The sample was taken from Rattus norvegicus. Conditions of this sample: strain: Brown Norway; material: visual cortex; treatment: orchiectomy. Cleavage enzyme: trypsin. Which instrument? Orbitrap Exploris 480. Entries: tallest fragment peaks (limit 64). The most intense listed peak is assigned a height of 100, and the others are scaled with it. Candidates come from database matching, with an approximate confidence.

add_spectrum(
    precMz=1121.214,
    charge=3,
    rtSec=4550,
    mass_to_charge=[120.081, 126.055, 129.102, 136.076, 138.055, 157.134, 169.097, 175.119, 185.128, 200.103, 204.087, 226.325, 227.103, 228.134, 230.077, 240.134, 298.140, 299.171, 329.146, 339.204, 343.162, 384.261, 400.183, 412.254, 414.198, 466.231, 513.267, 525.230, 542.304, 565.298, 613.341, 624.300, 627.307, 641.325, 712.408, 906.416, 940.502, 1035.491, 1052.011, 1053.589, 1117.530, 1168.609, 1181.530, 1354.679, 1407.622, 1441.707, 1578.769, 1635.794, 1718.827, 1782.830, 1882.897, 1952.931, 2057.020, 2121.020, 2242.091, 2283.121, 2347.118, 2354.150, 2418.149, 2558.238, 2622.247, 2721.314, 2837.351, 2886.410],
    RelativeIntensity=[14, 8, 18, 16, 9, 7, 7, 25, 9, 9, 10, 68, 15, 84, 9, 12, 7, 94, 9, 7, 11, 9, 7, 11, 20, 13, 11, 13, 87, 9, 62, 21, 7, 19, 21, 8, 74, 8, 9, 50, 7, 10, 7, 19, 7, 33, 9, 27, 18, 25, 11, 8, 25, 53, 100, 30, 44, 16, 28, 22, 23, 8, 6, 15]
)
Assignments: 175.119 = y1 +R; 542.304 = y5; 613.341 = y6 +A; 712.408 = y7 +V; 940.502 = y9 +PM; 1053.589 = y10 +L; 1168.609 = y11 +D; 1354.679 = y13 +GE; 1441.707 = y14 +S; 1578.769 = y15 +H; 1635.794 = y16 +G; 1782.830 = y17 +M(ox); 1952.931 = y19 +AV; 2121.020 = y21 +PA; 2347.118 = y23 +PE; 2418.149 = y24 +A; 2622.247 = y26 +GF; 2721.314 = y27 +V; 228.134 = b2 +VQ; 299.171 = b3 +A; 412.254 = b4 +L; 641.325 = b6 +ND; 1718.827 = y17-CH4SO; 2057.020 = y21-CH4SO; 1052.011 = y21-H2O^2; 2283.121 = y23-CH4SO; 2354.150 = y24-CH4SO; 2558.238 = y26-CH4SO; 624.300 = b6-NH3; 384.261 = a4; 157.134 = int(AL-CO); 169.097 = int(AP); 185.128 = int(AL); 200.103 = int(QA); 227.103 = int(PE); 230.077 = int(ND); 240.134 = int(PAA); 298.140 = int(APE); 329.146 = int(NDV); 339.204 = int(PAAV); 343.162 = int(LND); 414.198 = int(ALND); 466.231 = int(PEPAA); 565.298 = int(PEPAAV); 120.081 = imm(F)
Proposed peptide: VQALNDVGFAPEPAAVM(ox)GHSGEDLPMVAPGNVR
P(correct): 0.99
Modifications: oxidation on M17; Formula: C145H229N41O47S2; Theoretical neutral mass: 3360.6231 Da; Matched intensity: 77%; Backbone bonds with an ion: 21 of 32; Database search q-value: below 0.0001